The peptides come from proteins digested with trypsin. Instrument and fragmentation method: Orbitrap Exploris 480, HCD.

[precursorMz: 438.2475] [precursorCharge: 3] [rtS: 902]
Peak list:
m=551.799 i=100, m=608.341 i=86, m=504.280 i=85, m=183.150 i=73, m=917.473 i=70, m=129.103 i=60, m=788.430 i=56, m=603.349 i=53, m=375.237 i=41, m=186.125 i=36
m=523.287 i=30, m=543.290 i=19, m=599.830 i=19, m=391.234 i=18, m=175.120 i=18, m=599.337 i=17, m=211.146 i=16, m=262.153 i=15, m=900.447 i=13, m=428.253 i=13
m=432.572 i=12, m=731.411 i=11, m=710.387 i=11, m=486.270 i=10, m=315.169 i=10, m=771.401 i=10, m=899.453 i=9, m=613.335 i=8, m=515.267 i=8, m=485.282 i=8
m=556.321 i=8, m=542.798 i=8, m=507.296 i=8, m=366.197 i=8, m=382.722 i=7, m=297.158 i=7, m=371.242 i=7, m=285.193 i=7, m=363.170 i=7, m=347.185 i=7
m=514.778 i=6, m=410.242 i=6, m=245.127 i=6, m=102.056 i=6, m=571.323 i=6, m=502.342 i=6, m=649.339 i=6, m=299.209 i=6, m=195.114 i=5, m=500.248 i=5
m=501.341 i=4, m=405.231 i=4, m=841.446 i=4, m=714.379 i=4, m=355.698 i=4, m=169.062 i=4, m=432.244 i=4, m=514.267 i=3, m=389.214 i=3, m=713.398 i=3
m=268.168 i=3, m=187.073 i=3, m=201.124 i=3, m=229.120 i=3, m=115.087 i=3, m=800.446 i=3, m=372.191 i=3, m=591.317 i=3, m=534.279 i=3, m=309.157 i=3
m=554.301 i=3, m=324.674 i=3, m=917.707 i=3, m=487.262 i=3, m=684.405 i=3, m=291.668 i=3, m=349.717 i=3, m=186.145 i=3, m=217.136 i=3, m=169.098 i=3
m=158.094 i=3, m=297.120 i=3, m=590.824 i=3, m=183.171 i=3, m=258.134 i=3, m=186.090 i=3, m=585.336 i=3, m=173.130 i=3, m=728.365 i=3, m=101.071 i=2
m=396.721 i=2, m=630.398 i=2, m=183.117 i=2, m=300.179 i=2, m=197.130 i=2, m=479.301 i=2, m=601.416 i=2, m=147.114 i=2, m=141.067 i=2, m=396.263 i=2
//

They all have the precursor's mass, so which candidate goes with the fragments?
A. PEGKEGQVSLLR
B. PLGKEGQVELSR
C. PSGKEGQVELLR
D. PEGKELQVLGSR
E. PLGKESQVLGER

B - PLGKEGQVELSR. Compare the matched b and y ions: 2 for A, 18 for B, 2 for C, 3 for D and 9 for E.

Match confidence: 0.99
Assignments: 551.799: y10^2, 608.341: y11^2, 504.280: y4, 183.150: a2, 917.473: y8, 788.430: y7, 603.349: y5, 375.237: y3, 186.125: internal GK, 523.287: y9^2, 543.290: y10-17^2, 599.830: y11-17^2, 175.120: y1, 599.337: y11-18^2, 211.146: b2, 262.153: y2, 900.447: y8-17, 428.253: internal LGKE, 432.572: prec-17^3, 731.411: y6, 710.387: b7, 486.270: y4-18, 315.169: internal GKE, 771.401: y7-17, 542.798: y10-18^2, 507.296: b5-18, 297.158: internal GKE-18, 347.185: b7-17^2, 514.778: y9-17^2, 245.127: y2-17, 102.056: imm E, 299.209: internal LGK, 405.231: b8^2, 714.379: y6-17, 355.698: b7^2, 169.062: internal EG-18, 432.244: prec-18^3, 713.398: y6-18, 268.168: b3, 187.073: internal EG, 201.124: internal LS, 229.120: internal VE, 372.191: internal GKEG, 291.668: b6^2, 158.094: y1-17, 186.090: internal GQ, 585.336: y5-18, 173.130: internal LS-28, 101.071: imm Q, 396.721: b8-17^2, 396.263: b4